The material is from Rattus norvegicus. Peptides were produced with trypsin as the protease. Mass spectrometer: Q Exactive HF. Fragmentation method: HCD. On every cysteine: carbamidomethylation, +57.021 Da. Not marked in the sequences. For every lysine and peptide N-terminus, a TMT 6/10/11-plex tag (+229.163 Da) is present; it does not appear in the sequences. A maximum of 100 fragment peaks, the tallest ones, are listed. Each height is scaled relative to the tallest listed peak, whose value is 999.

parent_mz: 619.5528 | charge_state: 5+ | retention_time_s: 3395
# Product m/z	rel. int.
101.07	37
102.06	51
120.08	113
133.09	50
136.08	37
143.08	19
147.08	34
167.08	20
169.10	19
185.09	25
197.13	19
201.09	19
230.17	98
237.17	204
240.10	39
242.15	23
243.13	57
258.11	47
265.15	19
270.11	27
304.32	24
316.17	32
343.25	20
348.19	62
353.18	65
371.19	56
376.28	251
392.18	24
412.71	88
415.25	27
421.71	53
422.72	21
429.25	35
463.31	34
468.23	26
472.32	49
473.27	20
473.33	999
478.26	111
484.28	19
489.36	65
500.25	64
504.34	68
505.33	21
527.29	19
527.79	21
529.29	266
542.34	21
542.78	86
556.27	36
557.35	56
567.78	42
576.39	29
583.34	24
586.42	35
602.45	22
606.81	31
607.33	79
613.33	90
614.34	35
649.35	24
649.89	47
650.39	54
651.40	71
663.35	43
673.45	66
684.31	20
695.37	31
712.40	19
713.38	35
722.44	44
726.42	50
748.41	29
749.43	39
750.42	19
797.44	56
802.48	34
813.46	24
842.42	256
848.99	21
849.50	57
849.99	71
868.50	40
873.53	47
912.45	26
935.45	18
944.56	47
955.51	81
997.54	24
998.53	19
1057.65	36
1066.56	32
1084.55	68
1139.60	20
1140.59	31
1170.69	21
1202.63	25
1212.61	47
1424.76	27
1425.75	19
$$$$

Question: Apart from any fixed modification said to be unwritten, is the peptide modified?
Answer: No, nothing to report.

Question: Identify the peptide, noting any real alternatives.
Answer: NANPSELEQIVPSPAFILAAESLPK
Match confidence: very strong
Lower-ranked matches: nothing close

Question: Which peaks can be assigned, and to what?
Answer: 376.28 (y1); 473.33 (y2); 237.17 (y2²⁺); 586.42 (y3); 673.45 (y4); 802.48 (y5); 873.53 (y6); 944.56 (y7); 1057.65 (y8); 415.25 (b2); 529.29 (b3); 713.38 (b5); 842.42 (b6); 955.51 (b7); 1084.55 (b8); 1212.61 (b9); 1424.76 (b11); 695.37 (b5-H2O); 143.08 (internal AA); 167.08 (internal PS-H2O); 169.10 (internal PA); 185.09 (internal PS); 197.13 (internal VP); 201.09 (internal AE); 240.10 (internal EQ-H2O); 242.15 (internal QI); 243.13 (internal EL); 258.11 (internal EQ); 316.17 (internal PAF); 353.18 (internal PSPA); 371.19 (internal LEQ); 429.25 (internal PAFI); 484.28 (internal LEQI); 500.25 (internal PSPAF); 542.34 (internal PAFIL); 556.27 (internal PSELE); 613.33 (internal PSPAFI); 101.07 (immonium Q); 102.06 (immonium E); 120.08 (immonium F); 230.17 (whole tag)

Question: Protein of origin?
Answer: Collagen alpha-3(VI) chain (Col6a3, A0A8I6AHL9), residues 977 to 1001 (other genes whose proteins hold it: 1).

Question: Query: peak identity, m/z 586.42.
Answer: The peak at m/z 586.42 is assigned to y3, which represents the last 3 residues (LPK), charge 1+.